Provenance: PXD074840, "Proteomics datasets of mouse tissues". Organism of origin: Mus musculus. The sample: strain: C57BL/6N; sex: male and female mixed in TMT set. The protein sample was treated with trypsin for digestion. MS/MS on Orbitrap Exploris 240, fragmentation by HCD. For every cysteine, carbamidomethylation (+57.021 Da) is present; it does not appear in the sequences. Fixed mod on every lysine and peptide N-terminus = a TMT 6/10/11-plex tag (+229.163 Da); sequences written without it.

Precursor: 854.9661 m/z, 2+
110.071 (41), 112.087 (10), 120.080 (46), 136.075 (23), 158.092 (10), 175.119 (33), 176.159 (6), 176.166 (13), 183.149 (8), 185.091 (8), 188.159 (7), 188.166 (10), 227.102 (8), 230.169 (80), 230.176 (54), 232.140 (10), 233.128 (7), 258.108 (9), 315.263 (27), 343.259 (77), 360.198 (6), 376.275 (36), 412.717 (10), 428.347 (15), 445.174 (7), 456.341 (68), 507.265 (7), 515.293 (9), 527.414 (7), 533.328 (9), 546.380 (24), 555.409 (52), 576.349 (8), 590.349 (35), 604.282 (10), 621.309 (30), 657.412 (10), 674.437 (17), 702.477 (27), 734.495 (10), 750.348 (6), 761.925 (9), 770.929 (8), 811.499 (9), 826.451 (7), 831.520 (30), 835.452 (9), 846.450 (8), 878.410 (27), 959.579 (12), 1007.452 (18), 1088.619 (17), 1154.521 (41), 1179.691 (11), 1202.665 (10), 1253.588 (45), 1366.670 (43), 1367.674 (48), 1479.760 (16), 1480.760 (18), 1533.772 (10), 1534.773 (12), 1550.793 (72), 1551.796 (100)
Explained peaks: y1 +R 175.119, y2 +G 232.140, y3 +Q 360.198, y4 +F 507.265, y5 +N 621.309, y6 +E 750.348, y7 +Q 878.410, y8 +E 1007.452, y9 +F 1154.521, y10 +V 1253.588, y11 +I 1366.670, b1 +L 343.259, b2 +I 456.341, b3 +V 555.409, b4 +F 702.477, b5 +E 831.520, b6 +Q 959.579, b7 +E 1088.619, b8 +N 1202.665, y1-NH3 158.092, y5-NH3 604.282, a1 315.263, a2 428.347, a3 527.414, parent-NH3++ 846.450, int EQ 258.108, Imm-R-NH3 112.087, Imm-F 120.080, cleaved tag 230.169, y11 iso1 1367.674
Peptide call: LIVFEQENFQGR, firm, 99%
Formula: C75[13C]4H122N19[15N]O22; Monoisotopic mass: 1707.9147 Da; Precursor error: +1.7 ppm; Matched intensity: 56%; Backbone bonds with an ion: 11 of 11; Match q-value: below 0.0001; Organism: Mus musculus; Observed mass: 1707.918 Da